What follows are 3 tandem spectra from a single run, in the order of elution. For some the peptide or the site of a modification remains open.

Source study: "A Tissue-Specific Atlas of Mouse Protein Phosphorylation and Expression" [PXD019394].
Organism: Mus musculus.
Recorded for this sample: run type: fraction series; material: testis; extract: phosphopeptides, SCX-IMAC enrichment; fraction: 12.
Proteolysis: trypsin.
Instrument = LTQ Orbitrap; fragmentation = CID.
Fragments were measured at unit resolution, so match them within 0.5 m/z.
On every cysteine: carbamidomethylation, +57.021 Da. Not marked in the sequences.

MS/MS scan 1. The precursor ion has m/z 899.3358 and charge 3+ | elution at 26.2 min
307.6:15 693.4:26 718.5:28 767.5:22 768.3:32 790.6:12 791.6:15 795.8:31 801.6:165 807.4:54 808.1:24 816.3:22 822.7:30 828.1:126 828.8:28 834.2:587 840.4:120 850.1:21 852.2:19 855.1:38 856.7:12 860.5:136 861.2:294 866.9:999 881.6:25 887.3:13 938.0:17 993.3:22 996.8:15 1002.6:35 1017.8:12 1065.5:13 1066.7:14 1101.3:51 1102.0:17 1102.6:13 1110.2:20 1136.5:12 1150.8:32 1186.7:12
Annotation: 866.9 -> prec-H3PO4+++ | 807.4 -> y12-H2O++ | 1101.3 -> y18-H3PO4++ | 1002.6 -> y15++ | 1150.8 -> y18++ | 693.4 -> b6+ | 816.3 -> y12++
Peptide candidates:
- KTS[+79.9663]PAKENES[+79.9663]S[+79.9663]ES[+79.9663]EEEVSRPR - 0.25
- KTS[+79.9663]PAKENES[+79.9663]S[+79.9663]ESEEEVS[+79.9663]RPR - 0.20
- KTS[+79.9663]PAKENES[+79.9663]SES[+79.9663]EEEVS[+79.9663]RPR - 0.15
- KTS[+79.9663]PAKENESS[+79.9663]ES[+79.9663]EEEVS[+79.9663]RPR - 0.15
Same sequence; the site is what is uncertain.
Measured neutral mass: 2694.986 Da

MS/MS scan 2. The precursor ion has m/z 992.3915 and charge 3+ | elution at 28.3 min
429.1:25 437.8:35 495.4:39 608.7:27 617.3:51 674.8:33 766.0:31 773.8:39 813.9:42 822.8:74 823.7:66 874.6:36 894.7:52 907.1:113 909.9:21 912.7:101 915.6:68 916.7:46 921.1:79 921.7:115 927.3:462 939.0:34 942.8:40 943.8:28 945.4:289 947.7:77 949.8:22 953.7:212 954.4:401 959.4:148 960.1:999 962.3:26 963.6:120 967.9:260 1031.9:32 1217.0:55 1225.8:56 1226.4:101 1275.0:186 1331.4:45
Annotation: 960.1 -> prec-H3PO4+++ | 927.3 -> b16-H2O++ | 954.4 -> y24+++ | 1275.0 -> y21++ | 963.6 -> y15++ | 921.7 -> y24-H3PO4+++ | 1226.4 -> y20++ | 1331.4 -> b12+ | 773.8 -> y13-H3PO4++ | 495.4 -> y8++ | 874.6 -> y7+ | 437.8 -> y7++ | 674.8 -> y11++
Peptide candidates:
- NLAKPGVTS[+79.9663]TS[+79.9663]DS[+79.9663]EDEDDQEGEKKR - 0.25
- NLAKPGVT[+79.9663]S[+79.9663]TSDS[+79.9663]EDEDDQEGEKKR - 0.15
- NLAKPGVT[+79.9663]STS[+79.9663]DS[+79.9663]EDEDDQEGEKKR - 0.15
- NLAKPGVTS[+79.9663]T[+79.9663]SDS[+79.9663]EDEDDQEGEKKR - 0.10
Same sequence; the site is what is uncertain.
Measured neutral mass: 2974.153 Da

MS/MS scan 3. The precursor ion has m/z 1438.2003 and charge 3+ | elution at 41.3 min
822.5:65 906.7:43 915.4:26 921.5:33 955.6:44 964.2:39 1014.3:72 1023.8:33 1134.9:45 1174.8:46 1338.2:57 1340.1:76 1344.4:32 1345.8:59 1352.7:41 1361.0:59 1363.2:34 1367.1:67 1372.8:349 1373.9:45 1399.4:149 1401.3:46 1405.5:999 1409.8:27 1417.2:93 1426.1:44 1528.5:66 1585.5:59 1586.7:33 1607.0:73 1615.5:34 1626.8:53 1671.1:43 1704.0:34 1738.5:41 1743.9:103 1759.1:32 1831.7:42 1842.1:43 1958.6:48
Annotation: 1405.5 -> prec-H3PO4+++ | 1743.9 -> b30++ | 1528.5 -> y13-H3PO4+ | 1958.6 -> y17-H3PO4+ | 1842.1 -> y30++ | 1831.7 -> b16+ | 1352.7 -> b24-H3PO4++ | 1615.5 -> y27-H3PO4++ | 1759.1 -> b31-H3PO4++ | 915.4 -> y16-H3PO4++
Peptide candidates:
- MAGQEIPEEGREVEEFS[+79.9663]EEEDADDS[+79.9663]DDSEAEKQS[+79.9663]QK - 0.35
- MAGQEIPEEGREVEEFS[+79.9663]EEEDADDSDDS[+79.9663]EAEKQS[+79.9663]QK - 0.30
- MAGQEIPEEGREVEEFS[+79.9663]EEEDADDS[+79.9663]DDS[+79.9663]EAEKQSQK - 0.15
Same sequence; the site is what is uncertain.
Measured neutral mass: 4311.579 Da